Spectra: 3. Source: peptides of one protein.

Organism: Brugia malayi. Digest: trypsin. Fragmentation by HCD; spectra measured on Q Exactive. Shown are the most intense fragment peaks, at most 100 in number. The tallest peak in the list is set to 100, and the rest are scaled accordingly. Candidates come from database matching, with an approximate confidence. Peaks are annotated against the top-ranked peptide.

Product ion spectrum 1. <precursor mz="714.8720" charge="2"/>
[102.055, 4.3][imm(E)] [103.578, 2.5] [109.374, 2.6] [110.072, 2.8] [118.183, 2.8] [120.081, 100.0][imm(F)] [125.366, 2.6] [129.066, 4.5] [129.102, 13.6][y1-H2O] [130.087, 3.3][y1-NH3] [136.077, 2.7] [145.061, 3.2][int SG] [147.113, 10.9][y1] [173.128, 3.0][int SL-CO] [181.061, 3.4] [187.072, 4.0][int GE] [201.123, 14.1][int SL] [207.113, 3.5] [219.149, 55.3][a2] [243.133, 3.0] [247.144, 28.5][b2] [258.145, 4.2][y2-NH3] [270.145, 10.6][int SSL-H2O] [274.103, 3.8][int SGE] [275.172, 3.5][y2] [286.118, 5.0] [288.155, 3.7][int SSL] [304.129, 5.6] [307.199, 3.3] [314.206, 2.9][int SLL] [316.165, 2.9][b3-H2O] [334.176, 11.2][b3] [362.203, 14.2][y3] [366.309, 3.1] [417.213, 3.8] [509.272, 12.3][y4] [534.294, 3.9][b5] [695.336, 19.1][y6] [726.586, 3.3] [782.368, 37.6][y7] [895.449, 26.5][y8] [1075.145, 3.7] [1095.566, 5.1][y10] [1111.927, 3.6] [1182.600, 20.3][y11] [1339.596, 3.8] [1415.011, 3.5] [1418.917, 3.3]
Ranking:
  VFSSLLSGEFSQK 99%

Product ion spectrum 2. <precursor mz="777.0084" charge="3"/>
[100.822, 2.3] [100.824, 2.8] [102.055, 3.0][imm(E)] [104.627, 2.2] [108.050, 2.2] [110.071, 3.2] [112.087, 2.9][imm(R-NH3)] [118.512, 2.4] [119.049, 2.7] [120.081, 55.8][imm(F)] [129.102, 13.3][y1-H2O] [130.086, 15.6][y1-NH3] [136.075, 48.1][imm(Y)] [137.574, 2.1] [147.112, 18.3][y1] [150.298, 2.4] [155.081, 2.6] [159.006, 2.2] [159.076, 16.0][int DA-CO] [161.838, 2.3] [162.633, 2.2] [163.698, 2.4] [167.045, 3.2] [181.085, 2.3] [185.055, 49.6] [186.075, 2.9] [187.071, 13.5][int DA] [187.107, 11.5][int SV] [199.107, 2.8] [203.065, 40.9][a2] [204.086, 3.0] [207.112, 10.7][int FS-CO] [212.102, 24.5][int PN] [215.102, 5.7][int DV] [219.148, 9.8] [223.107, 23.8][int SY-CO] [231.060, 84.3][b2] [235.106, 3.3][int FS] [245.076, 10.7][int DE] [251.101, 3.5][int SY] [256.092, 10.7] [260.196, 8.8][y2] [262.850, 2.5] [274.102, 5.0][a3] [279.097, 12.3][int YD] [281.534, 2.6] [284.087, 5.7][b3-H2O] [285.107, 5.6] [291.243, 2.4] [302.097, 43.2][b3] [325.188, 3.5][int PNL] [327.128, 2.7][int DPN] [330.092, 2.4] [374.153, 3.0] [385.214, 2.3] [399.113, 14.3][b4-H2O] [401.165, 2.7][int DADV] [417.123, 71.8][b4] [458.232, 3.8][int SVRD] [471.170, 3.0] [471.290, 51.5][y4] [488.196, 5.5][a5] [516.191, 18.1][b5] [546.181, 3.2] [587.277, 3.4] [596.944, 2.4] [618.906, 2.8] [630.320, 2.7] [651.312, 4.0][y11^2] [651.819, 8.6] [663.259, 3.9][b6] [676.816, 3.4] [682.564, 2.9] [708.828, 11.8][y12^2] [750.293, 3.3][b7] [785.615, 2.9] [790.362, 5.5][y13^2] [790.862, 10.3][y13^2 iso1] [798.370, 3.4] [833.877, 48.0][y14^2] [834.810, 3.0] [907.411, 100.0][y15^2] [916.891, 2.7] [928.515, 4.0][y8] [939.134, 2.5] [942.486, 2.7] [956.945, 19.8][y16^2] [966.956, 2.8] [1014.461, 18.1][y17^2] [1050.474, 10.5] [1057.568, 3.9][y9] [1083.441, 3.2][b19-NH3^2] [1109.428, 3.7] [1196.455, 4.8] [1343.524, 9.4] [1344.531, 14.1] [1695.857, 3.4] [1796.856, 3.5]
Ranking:
  DDADVFSYDEDESVRDPNLK 99%

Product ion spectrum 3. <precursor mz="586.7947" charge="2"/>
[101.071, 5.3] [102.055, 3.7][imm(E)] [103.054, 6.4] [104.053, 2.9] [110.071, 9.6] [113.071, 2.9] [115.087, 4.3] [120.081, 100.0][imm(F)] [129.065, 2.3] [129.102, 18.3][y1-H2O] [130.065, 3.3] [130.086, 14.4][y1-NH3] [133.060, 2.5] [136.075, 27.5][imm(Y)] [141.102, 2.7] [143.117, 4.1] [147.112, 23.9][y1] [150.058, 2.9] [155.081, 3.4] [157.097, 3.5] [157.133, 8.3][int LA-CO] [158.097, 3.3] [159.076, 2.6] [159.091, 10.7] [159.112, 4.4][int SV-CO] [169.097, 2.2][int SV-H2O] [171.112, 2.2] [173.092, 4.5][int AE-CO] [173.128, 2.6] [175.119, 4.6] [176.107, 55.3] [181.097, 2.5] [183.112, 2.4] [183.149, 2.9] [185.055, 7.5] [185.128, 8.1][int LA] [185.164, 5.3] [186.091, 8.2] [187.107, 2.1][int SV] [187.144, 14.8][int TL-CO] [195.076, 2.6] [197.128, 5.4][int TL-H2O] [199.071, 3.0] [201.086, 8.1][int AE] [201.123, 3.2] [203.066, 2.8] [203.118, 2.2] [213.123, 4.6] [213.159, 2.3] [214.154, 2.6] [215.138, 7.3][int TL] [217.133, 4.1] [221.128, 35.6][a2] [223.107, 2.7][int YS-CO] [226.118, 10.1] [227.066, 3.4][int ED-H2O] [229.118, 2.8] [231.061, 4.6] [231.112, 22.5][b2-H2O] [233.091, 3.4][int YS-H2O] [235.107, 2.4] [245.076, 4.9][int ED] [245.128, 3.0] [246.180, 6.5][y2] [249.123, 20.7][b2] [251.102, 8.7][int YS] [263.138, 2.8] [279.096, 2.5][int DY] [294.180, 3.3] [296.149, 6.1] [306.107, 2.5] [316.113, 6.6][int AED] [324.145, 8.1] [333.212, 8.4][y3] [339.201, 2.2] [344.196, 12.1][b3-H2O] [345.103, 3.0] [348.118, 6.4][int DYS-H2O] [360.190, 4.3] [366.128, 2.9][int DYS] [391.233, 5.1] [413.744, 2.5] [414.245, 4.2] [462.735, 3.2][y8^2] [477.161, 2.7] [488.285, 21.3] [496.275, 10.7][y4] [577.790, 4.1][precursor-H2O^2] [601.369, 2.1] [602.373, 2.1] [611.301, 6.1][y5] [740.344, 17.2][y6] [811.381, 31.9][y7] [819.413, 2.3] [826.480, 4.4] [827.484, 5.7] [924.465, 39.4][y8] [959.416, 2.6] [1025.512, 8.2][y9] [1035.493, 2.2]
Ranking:
  FTLAEDYSVK 99%

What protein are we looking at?
Ubiquitin carboxyl-terminal hydrolase (Bma-usp-5, A0A4E9FFI6).

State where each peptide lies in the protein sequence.
DDADVFSYDEDESVRDPNLK (264-283), VFSSLLSGEFSQK (390-402), FTLAEDYSVK (559-568).

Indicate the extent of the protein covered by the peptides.
The sequence coverage is 43 of 806 residues, equal to 5%.